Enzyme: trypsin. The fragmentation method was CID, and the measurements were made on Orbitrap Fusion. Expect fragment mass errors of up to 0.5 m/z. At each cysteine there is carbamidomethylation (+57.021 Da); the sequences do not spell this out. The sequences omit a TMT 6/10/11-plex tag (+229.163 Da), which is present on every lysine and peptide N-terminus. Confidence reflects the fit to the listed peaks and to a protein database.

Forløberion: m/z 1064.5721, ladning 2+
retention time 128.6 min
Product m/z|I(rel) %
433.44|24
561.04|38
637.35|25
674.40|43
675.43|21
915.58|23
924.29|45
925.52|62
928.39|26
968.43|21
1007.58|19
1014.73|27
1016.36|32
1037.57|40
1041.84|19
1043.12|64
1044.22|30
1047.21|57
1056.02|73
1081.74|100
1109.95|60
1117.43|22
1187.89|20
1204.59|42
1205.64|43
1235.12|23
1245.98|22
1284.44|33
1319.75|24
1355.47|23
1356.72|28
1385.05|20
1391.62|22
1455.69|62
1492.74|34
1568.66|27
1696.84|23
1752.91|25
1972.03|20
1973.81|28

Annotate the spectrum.
924.29 -> b6, 674.40 -> y4, 1204.59 -> y10, 561.04 -> y3, 1284.44 -> b10, 1016.36 -> y8, 637.35 -> b3, 1752.91 -> b15, 1319.75 -> y11, 433.44 -> y2, 915.58 -> y7, 1355.47 -> b11, 1117.43 -> y9, 675.43 -> y4 iso1

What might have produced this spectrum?
FMETADSTTAAVLQGK
Posterior probability: 99%

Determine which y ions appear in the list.
y2, y3, y4, y7, y8, y9, y10 and y11.